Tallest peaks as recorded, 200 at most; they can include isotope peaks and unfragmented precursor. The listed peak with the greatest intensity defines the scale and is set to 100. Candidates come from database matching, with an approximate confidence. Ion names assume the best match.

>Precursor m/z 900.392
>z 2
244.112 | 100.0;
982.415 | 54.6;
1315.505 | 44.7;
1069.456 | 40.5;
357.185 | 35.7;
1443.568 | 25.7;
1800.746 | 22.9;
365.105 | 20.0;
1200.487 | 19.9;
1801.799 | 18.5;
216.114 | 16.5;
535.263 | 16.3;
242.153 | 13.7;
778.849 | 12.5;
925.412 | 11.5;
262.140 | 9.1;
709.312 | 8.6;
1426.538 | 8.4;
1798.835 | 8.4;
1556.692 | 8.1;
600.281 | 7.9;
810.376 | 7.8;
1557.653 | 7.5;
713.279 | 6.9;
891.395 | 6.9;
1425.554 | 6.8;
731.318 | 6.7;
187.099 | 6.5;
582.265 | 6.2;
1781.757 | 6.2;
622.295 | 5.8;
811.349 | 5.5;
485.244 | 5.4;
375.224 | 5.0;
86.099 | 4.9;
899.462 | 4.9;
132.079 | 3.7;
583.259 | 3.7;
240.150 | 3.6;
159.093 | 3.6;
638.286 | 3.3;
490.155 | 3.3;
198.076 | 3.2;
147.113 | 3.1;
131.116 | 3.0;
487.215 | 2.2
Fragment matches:
L/I immonium: 86.099
y1+: 147.113
W immonium: 159.093
a2+: 216.114
internal-IQ: 242.153
b2+: 244.112
y2+: 262.140
b3+: 357.185
y3+: 375.224
b4+: 485.244
y4+: 535.263
b5-H2O+: 582.265
b5-NH3+: 583.259
b5+: 600.281
y5+: 622.295
y6+: 709.312
b6-H2O+: 713.279
b6+: 731.318
y14++: 778.849
y7+: 810.376
prec-H2O++: 891.395
y8+: 925.412
y9+: 982.415
y10+: 1069.456
y11+: 1200.487
y12+: 1315.505
b13+: 1425.554
y13-NH3+: 1426.538
y13+: 1443.568
y14+: 1556.692
Leading candidate: GWIQDMSGDTSSC(+57.02)LDK 0.99
Mods: carbamidomethylation on C13 | Molecular formula: C73H114N20O29S2 | Monoisotopic mass: 1798.7502 Da | Bond coverage: 14 of 15 | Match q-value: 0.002 | Measured neutral mass: 1798.769 Da | Order not fixed by the main ion series: G1-W2

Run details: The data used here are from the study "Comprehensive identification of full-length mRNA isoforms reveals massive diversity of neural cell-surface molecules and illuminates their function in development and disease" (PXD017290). Sample from Mus musculus. Mouse P14 retina cell-surface proteins were enriched by trypsin ectodomain release or biotin labeling and streptavidin pulldown, then analysed by LC-MS/MS to confirm that newly identified mRNA isoforms are translated into proteins. Sample details: material: retina. Digestion enzyme: trypsin. The spectra were recorded on Synapt MS.